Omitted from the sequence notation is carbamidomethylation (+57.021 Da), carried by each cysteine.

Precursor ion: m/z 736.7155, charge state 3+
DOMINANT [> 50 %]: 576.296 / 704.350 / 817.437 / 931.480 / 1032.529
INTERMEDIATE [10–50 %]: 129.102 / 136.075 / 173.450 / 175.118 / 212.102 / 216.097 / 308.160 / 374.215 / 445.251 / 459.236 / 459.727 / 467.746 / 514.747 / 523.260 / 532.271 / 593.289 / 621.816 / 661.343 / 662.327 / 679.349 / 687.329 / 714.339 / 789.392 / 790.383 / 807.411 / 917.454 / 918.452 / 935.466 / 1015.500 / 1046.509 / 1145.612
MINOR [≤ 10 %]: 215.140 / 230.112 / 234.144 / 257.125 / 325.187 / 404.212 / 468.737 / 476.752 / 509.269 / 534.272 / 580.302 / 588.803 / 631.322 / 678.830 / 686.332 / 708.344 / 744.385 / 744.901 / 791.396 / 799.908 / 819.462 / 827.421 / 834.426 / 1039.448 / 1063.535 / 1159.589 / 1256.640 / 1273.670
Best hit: QTIAHQQQQLTNLQMAAQR (prob. 0.99)
Modified residues: none; Chemical formula: C91H154N32O30S; Monoisotopic mass: 2207.1229 Da; Explained intensity: 80%; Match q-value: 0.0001; Source protein: Isoform 2 of Poly(U)-binding-splicing factor PUF60 (PUF60, Q9UHX1-2); Location: 86-104
Annotated peaks: 175.118 y1, 212.102 b2-H2O, 215.140 internal-TI, 216.097 internal-TN, 230.112 b2, 257.125 internal-QQ, 325.187 b3-H2O, 374.215 y3, 404.212 b7(2+), 445.251 y4, 459.236 b8-H2O(2+), 459.727 b8-NH3(2+), 523.260 b9-H2O(2+), 532.271 b9(2+), 534.272 b5-NH3, 576.296 y5, 580.302 b10-NH3(2+), 588.803 b10(2+), 661.343 b6-H2O, 662.327 b6-NH3, 679.349 b6, 687.329 y6-NH3, 704.350 y6, 744.385 b13-NH3(2+), 789.392 b7-H2O, 790.383 b7-NH3, 807.411 b7, 817.437 y7, 917.454 b8-H2O, 918.452 b8-NH3, 931.480 y8, 935.466 b8, 1015.500 y9-NH3, 1032.529 y9, 1046.509 b9-NH3, 1063.535 b9, 1145.612 y10, 1159.589 b10-NH3, 1256.640 y11-NH3, 1273.670 y11

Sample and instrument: This sample is of Homo sapiens origin. Sample details: strain: HEK293T; material: cells; genotype: 3x-FLAG-viperin overexpression; treatment: anti-FLAG pull-down; extract: anti-FLAG immunoprecipitation. Cleaved with trypsin. Mass spectrometer Orbitrap Fusion, fragmentation HCD.